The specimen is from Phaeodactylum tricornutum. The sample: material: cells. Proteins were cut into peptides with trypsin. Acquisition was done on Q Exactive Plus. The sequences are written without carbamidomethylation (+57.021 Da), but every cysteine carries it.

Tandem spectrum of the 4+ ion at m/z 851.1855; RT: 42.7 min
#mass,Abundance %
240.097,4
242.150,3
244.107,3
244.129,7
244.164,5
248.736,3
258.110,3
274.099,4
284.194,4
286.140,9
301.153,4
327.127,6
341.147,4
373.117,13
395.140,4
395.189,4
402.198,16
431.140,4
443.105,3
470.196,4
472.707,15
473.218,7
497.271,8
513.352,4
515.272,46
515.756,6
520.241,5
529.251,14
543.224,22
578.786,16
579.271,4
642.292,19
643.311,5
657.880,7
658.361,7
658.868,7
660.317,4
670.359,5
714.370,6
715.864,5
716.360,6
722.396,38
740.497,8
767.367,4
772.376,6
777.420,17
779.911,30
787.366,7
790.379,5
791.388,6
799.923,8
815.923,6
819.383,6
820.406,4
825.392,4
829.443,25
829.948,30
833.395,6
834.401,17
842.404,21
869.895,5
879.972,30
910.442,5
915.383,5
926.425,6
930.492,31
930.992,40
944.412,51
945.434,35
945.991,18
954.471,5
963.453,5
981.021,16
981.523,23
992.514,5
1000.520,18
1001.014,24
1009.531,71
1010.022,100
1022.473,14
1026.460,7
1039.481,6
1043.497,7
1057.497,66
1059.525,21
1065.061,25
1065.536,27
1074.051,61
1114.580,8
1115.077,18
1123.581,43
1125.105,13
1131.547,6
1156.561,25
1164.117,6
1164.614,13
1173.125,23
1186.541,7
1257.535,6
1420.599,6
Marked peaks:
513.352 y4
740.497 y6
657.880 y12²⁺
722.396 y13²⁺
779.911 y14²⁺
829.443 y15²⁺
879.972 y16²⁺
930.492 y17²⁺
981.021 y18²⁺
1009.531 y19²⁺
1074.051 y20²⁺
716.360 y20³⁺
1123.581 y21²⁺
1173.125 y22²⁺
274.099 b3
402.198 b4
772.376 b7
944.412 b9
472.707 b9²⁺
1057.497 b10
529.251 b10²⁺
1156.561 b11
578.786 b11²⁺
1131.547 b22²⁺
1000.520 y19-H2O²⁺
1001.014 y19-NH3²⁺
1065.061 y20-H2O²⁺
1065.536 y20-NH3²⁺
1114.580 y21-H2O²⁺
1115.077 y21-NH3²⁺
1164.117 y22-H2O²⁺
1164.614 y22-NH3²⁺
497.271 b5-H2O
1039.481 b10-H2O
520.241 b10-H2O²⁺
240.097 GEA-H2O internal
244.129 DK internal
258.110 GEA internal
286.140 DGI internal
373.117 PCD internal
543.224 PCDGI internal
642.292 PCDGIV internal
829.948 y15²⁺+i
930.992 y17²⁺+i
981.523 y18²⁺+i
ID: TGDKIPCDGIVVEGTTTVDESSLTGEARPIRK [near certain, 99%]
Mods: only the fixed ones; Elemental formula: C142H241N41O53S; Calculated monoisotopic mass: 3400.7144 Da; Precursor error: -0.4 ppm; Share of listed intensity explained: 64%; Backbone bonds with an ion: 18 of 31; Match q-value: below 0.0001; Precursor neutral mass: 3400.713 Da; Order not shown by the fragments: T1-D3, I5-C7, D8-G9, L23-E26, A27-R28, P29-K32